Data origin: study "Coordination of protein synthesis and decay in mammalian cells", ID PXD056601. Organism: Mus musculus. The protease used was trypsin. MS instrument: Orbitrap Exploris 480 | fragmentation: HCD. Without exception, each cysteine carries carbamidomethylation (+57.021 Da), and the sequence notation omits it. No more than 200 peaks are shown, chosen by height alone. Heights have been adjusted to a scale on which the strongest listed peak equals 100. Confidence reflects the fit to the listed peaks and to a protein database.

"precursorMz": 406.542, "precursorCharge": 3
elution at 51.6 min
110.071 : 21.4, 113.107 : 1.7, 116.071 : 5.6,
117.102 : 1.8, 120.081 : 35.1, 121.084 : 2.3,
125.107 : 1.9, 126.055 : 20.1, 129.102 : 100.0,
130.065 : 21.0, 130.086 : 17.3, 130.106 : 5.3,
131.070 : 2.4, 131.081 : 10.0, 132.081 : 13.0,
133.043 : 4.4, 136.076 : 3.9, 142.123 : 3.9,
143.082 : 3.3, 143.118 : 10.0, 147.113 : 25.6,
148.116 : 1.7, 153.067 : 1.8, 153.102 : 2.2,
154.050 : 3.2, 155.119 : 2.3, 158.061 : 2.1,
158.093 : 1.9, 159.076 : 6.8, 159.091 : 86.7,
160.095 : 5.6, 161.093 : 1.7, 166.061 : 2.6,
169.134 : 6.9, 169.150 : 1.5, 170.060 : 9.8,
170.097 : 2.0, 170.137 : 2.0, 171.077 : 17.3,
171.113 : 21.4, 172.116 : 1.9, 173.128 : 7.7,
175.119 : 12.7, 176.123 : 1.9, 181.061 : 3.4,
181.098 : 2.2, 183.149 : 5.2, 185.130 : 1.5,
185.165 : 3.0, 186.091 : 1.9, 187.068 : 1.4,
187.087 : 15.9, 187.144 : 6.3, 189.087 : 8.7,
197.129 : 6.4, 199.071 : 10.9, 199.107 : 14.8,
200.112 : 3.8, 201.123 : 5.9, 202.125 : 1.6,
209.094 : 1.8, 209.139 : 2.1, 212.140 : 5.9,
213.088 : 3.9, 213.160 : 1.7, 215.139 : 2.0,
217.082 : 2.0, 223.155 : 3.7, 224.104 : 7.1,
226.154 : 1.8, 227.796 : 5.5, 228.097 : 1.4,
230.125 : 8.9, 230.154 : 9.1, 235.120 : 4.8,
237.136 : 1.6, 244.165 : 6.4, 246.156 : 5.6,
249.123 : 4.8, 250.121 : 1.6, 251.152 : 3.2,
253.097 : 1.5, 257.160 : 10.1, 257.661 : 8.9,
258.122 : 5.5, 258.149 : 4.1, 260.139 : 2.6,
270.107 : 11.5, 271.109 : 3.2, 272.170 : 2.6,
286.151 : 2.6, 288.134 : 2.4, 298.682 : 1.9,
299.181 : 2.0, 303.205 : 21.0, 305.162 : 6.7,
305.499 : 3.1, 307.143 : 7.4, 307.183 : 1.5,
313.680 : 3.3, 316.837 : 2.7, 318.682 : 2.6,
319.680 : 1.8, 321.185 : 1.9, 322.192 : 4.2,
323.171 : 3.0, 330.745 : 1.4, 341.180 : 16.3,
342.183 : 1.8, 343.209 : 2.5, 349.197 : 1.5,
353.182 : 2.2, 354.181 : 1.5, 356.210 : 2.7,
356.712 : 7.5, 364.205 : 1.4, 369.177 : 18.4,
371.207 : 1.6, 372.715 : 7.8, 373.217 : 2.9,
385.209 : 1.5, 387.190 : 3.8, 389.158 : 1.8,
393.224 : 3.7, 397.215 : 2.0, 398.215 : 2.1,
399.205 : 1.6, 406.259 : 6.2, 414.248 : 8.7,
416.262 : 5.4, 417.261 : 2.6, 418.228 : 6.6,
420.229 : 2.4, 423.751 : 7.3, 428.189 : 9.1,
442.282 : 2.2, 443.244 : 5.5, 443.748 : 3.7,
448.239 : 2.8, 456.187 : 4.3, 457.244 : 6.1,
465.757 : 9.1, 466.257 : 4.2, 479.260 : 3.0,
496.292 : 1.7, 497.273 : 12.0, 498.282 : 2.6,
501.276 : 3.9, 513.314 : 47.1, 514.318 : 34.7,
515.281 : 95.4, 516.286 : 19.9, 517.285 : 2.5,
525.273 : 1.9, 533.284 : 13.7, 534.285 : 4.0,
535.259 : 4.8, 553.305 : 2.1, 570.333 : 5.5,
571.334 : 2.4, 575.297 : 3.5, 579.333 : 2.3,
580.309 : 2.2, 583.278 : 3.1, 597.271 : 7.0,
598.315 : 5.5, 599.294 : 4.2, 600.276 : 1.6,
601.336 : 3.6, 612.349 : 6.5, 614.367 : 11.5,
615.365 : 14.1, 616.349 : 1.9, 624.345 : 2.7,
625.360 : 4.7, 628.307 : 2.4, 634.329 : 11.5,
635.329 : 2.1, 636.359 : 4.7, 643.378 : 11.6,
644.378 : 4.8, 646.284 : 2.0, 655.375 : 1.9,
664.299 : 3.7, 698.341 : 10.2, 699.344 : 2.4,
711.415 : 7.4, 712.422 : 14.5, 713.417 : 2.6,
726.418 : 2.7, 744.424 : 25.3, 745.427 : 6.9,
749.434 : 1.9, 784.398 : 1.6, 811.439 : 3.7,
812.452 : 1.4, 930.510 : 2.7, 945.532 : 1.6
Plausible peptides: {"ESAWTKPDGVK": 0.99}
Mods: none; Chemical formula: C54H84N14O18; Matched intensity: 40%; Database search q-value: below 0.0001; From protein: Transcription elongation regulator 1 (Tcerg1, Q8CGF7); Protein positions: 156-166
Assignments:
  129.10 y1-H2O+
  130.09 y1-NH3+
  130.11 y1-H2O+ isotope
  147.11 y1+
  148.12 y1+ isotope
  159.09 imm. W
  160.10 imm. W isotope
  189.09 a2+
  199.07 b2-H2O+
  217.08 b2+
  270.11 b3-H2O+
  271.11 b3-H2O+ isotope
  303.21 y3+
  313.68 y6-NH3++
  322.19 y6++
  341.18 KPD internal
  342.18 KPD internal isotope
  364.21 y7-NH3++
  369.18 PDGV internal
  372.72 y7++
  373.22 y7++ isotope
  418.23 y4+
  456.19 b4-H2O+
  457.24 y8-NH3++
  465.76 y8++
  466.26 y8++ isotope
  497.27 y5-H2O+
  501.28 y9++
  515.28 y5+
  516.29 y5+ isotope
  517.29 y5+ 2nd isotope
  625.36 y6-H2O+
  643.38 y6+
  644.38 y6+ isotope
  726.42 y7-H2O+
  744.42 y7+
  745.43 y7+ isotope
  930.51 y8+